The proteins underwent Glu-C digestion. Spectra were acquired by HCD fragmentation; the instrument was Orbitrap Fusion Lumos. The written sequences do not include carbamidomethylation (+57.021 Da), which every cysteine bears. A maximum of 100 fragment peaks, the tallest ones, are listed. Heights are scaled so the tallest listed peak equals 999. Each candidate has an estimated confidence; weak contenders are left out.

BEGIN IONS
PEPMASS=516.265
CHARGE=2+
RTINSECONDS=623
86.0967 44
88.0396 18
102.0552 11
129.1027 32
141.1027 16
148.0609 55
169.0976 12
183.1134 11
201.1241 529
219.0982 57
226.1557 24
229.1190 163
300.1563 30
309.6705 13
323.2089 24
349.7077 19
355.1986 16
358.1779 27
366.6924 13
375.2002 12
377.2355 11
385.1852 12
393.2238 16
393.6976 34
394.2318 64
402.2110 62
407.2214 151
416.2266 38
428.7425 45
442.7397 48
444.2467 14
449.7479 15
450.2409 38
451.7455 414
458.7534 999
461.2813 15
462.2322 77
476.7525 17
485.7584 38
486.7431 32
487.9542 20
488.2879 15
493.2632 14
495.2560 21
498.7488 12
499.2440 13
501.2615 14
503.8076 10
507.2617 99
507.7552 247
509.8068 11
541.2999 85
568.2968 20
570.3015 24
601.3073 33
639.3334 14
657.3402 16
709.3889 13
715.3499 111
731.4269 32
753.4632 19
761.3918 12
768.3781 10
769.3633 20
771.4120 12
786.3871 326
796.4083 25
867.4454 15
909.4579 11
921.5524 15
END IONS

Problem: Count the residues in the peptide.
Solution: Number of residues: 9.

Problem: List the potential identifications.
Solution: DIANRSRAE
How sure: 99%

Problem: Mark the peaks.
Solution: y1 (148.0609) | y2 (219.0982) | y3 (375.2002) | y4 (462.2322) | y5^2+ (309.6705) | y6^2+ (366.6924) | y7^2+ (402.2110) | y8^2+ (458.7534) | b2 (229.1190) | b3 (300.1563) | b5 (570.3015) | b6 (657.3402) | b7^2+ (407.2214) | b8^2+ (442.7397) | y5-17 (601.3073) | y6-17 (715.3499) | y7-17 (786.3871) | y7-17^2+ (393.6976) | y8-18^2+ (449.7479) | y8-17^2+ (450.2409) | b7-17 (796.4083) | b8-17 (867.4454) | a1 (88.0396) | a2 (201.1241) | precursor-18^2+ (507.2617) | precursor-17^2+ (507.7552) | Imm-L/I (86.0967) | Imm-E (102.0552)

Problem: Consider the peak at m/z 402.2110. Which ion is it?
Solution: The m/z 402.2110 peak is y7^2+, meaning the last 7 residues (ANRSRAE), charge 2+.

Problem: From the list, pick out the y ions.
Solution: y1, y2, y3, y4, y5, y6, y7 and y8.